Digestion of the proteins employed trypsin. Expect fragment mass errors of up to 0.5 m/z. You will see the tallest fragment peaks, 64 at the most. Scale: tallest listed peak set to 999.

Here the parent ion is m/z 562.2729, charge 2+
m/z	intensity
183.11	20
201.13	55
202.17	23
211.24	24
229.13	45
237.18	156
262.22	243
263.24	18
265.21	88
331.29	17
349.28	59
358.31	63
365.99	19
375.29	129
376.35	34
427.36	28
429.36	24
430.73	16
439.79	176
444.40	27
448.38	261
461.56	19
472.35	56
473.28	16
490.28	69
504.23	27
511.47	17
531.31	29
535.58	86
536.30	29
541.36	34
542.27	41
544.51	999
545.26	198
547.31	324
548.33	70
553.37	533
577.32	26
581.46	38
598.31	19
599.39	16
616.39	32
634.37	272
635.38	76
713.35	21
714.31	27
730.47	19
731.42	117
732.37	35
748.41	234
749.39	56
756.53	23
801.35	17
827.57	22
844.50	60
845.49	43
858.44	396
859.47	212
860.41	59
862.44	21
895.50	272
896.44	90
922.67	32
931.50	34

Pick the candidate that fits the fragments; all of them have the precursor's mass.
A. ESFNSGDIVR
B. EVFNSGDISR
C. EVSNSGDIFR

Answer: B
Matched b and y ions by option: 0 for A, 11 for B and 3 for C.

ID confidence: 0.99
Labelled peaks: 201.13 [a2], 211.24 [b2-H2O], 229.13 [b2], 262.22 [y2], 265.21 [y5-H2O(2+)], 375.29 [y3], 448.38 [y8(2+)], 547.31 [y5], 548.33 [y5 13C], 553.37 [p-H2O(2+)], 577.32 [b5], 634.37 [y6 or b6], 731.42 [y7-NH3 or b7-H2O], 748.41 [y7], 749.39 [b7], 844.50 [b8-H2O], 862.44 [b8], 895.50 [y8], 896.44 [y8 13C], 931.50 [b9-H2O]